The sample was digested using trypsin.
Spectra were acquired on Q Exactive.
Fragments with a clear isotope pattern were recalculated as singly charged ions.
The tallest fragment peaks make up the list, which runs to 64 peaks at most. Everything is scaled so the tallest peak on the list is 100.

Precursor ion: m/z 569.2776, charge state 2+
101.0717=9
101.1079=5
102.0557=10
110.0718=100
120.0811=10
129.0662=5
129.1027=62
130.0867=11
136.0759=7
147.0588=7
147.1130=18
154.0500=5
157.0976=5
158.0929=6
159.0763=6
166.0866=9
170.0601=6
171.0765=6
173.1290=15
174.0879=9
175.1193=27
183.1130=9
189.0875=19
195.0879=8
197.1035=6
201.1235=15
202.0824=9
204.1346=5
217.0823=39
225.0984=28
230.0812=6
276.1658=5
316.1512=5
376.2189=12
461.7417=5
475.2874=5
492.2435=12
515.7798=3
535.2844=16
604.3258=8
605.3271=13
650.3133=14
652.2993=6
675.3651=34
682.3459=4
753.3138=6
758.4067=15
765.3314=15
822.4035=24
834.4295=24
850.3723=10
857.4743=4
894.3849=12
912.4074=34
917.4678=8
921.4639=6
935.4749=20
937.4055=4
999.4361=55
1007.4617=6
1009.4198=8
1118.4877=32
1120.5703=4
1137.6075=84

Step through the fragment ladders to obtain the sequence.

Precursor m/z 569.2776, charge 2+, neutral mass 1136.541 Da.

y series, reading in from the C-terminus, initial value water plus a proton (19.018):
y1 147.1130: +128.0952 = K
y3 376.2189: +229.1059 = possibly Q + T (order not shown)
y4 475.2874: +99.0685 = V
y5 604.3258: +129.0384 = E
y6 675.3651: +71.0393 = A
y7 822.4035: +147.0384 = M(+15.99)
y8 921.4639: +99.0604 = V
Step from the last y ion to MH+: 216.08 = possibly D + T, or E + S (order not shown)

b series, read from the N-terminus, starting from a proton (1.007):
b2 217.0823: +216.0750 = possibly D + T, or E + S (order not shown)
b3 316.1512: +99.0689 = V

Partial sequence: {216.0750}VM(ox)AEV{229.1059}K.

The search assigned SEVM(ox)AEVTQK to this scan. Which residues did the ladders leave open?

216.0750: SE, 216.075 by calculation
229.1059: TQ, 229.106 by calculation
The whole peptide comes to 1136.538 Da, against 1136.541 measured.

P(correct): 99%
Ion assignments:
* 147.1130 = y1
* 376.2189 = y3
* 475.2874 = y4
* 604.3258 = y5
* 675.3651 = y6
* 822.4035 = y7
* 921.4639 = y8
* 217.0823 = b2
* 316.1512 = b3
* 129.1027 = y1-H2O
* 130.0867 = y1-NH3
* 758.4067 = y7-CH4SO
* 857.4743 = y8-CH4SO
* 189.0875 = a2
* 101.0717 = immonium Q
* 101.1079 = immonium K
* 102.0557 = immonium E